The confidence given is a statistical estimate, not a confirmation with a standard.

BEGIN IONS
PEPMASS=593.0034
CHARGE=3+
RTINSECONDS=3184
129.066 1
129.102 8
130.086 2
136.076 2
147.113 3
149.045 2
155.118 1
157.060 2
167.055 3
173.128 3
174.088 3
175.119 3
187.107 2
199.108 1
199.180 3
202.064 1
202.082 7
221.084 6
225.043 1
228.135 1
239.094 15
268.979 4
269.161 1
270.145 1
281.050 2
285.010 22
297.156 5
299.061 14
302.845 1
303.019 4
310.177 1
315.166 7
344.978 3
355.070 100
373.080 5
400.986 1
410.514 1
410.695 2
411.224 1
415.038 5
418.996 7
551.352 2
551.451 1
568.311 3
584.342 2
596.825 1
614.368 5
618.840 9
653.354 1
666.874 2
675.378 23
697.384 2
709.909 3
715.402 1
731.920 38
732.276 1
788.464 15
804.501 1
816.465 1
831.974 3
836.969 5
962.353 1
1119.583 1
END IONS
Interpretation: NSIILTYRTTPGTLAR
Estimated confidence: near certain, 99%
Also possible: nothing close
Mods: none
Elemental formula: C78H133N23O24
Calculated monoisotopic mass: 1775.9894 Da
Intensity explained: 34%
Backbone bonds with an ion: 10 of 15
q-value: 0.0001
Neutral mass: 1775.988 Da
Assigned peaks: 175.119 [y1]; 614.368 [y6]; 715.402 [y7]; 816.465 [y8]; 568.311 [y10++]; 618.840 [y11++]; 675.378 [y12++]; 731.920 [y13++]; 788.464 [y14++]; 831.974 [y15++]; 202.082 [b2]; 315.166 [b3]; 666.874 [y12-NH3++]; 297.156 [b3-H2O]; 411.224 [b4-NH3]; 174.088 [a2]; 136.076 [Imm-Y]

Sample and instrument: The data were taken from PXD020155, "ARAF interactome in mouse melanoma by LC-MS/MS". Taxon: Mus musculus. Conditions of this sample: strain: NRAS-mutated mouse melanoma cells; material: cultured melanoma cells; medium: HAM F-12 with 10% fetal bovine serum; extract: anti-ARAF immunoprecipitation, on-bead tryptic digest. Proteolysis was carried out with trypsin. These are HCD spectra acquired on Q Exactive HF-X.